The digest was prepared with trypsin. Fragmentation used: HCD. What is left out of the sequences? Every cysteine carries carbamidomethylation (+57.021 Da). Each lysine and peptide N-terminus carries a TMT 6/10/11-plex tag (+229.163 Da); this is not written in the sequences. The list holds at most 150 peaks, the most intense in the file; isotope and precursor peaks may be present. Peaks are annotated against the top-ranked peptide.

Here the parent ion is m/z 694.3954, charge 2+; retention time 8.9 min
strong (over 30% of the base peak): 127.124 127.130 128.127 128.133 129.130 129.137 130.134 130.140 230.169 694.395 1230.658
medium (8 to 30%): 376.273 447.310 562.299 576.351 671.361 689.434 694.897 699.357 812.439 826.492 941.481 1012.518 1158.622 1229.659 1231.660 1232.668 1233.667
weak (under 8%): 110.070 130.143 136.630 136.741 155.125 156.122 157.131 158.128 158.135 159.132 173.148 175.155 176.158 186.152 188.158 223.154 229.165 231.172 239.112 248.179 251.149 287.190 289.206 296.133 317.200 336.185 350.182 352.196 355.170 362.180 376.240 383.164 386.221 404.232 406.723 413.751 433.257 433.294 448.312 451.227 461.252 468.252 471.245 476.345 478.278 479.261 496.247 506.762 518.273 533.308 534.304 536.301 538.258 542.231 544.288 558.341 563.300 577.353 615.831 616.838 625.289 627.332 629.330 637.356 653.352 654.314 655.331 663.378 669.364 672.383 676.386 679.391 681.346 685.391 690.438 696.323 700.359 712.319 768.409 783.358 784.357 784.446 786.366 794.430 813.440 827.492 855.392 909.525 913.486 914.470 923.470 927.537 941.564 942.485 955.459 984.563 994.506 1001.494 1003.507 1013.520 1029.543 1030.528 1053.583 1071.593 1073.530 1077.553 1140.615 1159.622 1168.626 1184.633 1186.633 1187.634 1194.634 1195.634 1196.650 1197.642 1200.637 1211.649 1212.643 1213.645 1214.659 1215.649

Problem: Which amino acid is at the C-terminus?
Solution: The residue is lysine (K).

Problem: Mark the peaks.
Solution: 376.27: y1 +K; 447.31: y2 +A; 576.35: y3 +E; 689.43: y4 +L; 826.49: y5 +H; 413.75: y5++; 927.54: y6 +T; 984.56: y7 +G; 1071.59: y8 +S; 536.30: y8++; 317.20: b1 +S; 404.23: b2 +S; 461.25: b3 +G; 562.30: b4 +T; 699.36: b5 +H; 350.18: b5++; 812.44: b6 +L; 406.72: b6++; 941.48: b7 +E; 471.25: b7++; 1012.52: b8 +A; 506.76: b8++; 558.34: y3-H2O; 909.53: y6-H2O; 1053.58: y8-H2O; 386.22: b2-H2O; 544.29: b4-H2O; 681.35: b5-H2O; 794.43: b6-H2O; 923.47: b7-H2O; 994.51: b8-H2O; 289.21: a1; 376.24: a2; 433.26: a3; 534.30: a4; 671.36: a5; 784.45: a6; 913.49: a7; 685.39: precursor-H2O++; 694.40: precursor++; 223.15: internal-HL-CO; 239.11: internal-TH; 251.15: internal-HL; 296.13: internal-GTH; 352.20: internal-THL; 383.16: internal-SGTH; 451.23: internal-HLEA; 110.07: imm H; 230.17: cleaved tag; 127.12: tag reporter; 127.13: tag reporter; 128.13: tag reporter; 128.13: tag reporter; 129.13: tag reporter; 129.14: tag reporter; 130.13: tag reporter; 130.14: tag reporter; 130.14: tag reporter; 231.17: cleaved tag 13C; 448.31: y2 13C; 563.30: b4 13C; 577.35: y3 13C; 690.44: y4 13C; 694.90: precursor++ 13C; 700.36: b5 13C; 813.44: b6 13C; 827.49: y5 13C; 942.49: b7 13C; 1013.52: b8 13C

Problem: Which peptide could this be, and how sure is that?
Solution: SSGTHLEAK
Assignment confidence: high, 99%

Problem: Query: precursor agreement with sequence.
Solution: The error is -7.9 ppm relative to the theoretical m/z of 694.4009.

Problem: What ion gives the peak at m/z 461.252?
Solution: The peak at m/z 461.252 comes from b3, that is, the first 3 residues (SSG), charge 1+.

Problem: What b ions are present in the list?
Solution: b1, b2, b3, b4, b5, b6, b7 and b8.